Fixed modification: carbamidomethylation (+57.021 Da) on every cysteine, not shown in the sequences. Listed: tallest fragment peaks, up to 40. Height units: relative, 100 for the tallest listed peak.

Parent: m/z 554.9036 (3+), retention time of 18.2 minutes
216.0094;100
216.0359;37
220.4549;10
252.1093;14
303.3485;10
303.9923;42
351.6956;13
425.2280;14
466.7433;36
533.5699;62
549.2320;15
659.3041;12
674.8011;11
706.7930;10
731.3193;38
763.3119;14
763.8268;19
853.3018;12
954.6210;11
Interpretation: HNM[Oxidation]CGDTEEERIR
Estimated confidence: fairly high
Chemical formula: C63H103N23O26S2
Theoretical neutral mass: 1661.6886 Da
Precursor mass error: +0.2 ppm
Intensity explained: 40%
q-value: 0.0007
Protein match: Glutathione S-transferase (GSTM3, Q2KIV8)
Organism: Bos taurus
Order not shown by the fragments: M3-D6, T7-E8, E9-R13
Fragment matches:
y5++ 351.6956
y7++ +TE 466.7433
y12++ 763.3119
b2 +HN 252.1093
y12-CH4SO++ 731.3193
parent-CH4SO+++ 533.5699
parent-NH3+++ 549.2320

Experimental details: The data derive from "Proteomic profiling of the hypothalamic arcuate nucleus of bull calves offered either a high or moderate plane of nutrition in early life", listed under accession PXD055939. Material from Bos taurus was analysed. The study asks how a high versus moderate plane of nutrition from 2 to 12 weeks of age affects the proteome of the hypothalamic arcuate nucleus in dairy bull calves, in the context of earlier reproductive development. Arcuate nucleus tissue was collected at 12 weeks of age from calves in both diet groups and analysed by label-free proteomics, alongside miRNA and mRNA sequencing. Conditions of this sample: material: hypothalamic arcuate nucleus. Cleaved with trypsin. Acquired on Q Exactive HF with HCD.